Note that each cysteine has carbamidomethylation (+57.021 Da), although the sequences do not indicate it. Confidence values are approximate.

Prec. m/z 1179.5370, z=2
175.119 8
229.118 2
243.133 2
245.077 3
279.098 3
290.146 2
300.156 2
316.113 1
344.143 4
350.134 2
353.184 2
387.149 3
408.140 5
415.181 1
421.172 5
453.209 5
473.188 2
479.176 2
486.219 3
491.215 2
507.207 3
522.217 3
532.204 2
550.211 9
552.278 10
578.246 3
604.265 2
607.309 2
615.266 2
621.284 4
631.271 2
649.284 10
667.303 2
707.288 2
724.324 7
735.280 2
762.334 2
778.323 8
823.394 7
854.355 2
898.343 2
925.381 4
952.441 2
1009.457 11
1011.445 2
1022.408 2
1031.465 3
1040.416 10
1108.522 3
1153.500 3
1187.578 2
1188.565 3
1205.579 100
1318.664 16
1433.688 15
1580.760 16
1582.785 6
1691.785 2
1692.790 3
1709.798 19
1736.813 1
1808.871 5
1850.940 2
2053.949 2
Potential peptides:
#1 AAYDEVEFDIPVGEVGDVYDR - 0.99
PTMs: none; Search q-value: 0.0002; Organism: Aquifex aeolicus; Observed mass: 2357.059 Da; Cleavage: one end was not made by the enzyme
Annotated peaks: 175.119 [y1], 229.118 [internal-EV], 245.077 [internal-DE], 279.098 [internal-YD], 290.146 [y2], 344.143 [internal-DEV], 350.134 [internal-AYD], 408.140 [internal-YDE], 421.172 [b4], 453.209 [y3], 473.188 [internal-DEVE], 479.176 [internal-AYDE], 491.215 [internal-VEFD], 507.207 [internal-YDEV], 522.217 [a5], 532.204 [b5-H2O], 550.211 [b5], 552.278 [y4], 621.284 [a6], 631.271 [b6-H2O], 649.284 [b6], 667.303 [y5], 724.324 [y6], 778.323 [b7], 823.394 [y7], 952.441 [y8], 1009.457 [y9], 1022.408 [b9-H2O], 1040.416 [b9], 1108.522 [y10], 1153.500 [b10], 1187.578 [y11-H2O], 1188.565 [y11-NH3], 1205.579 [y11], 1318.664 [y12], 1433.688 [y13], 1580.760 [y14], 1691.785 [b16], 1692.790 [y15-NH3], 1709.798 [y15], 1808.871 [y16]

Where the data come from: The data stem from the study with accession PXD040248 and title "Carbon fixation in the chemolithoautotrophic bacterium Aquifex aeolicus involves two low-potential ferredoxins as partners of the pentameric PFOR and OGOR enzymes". The sample was taken from Aquifex aeolicus. Experimental condition: strain: VF5; material: cells; medium: SME mineral medium with thiosulfate under H2/CO2; time: late exponential phase; extract: total protein extract (5% SDS), S-Trap digestion. Digest: trypsin. Spectra were recorded on Q Exactive using HCD fragmentation.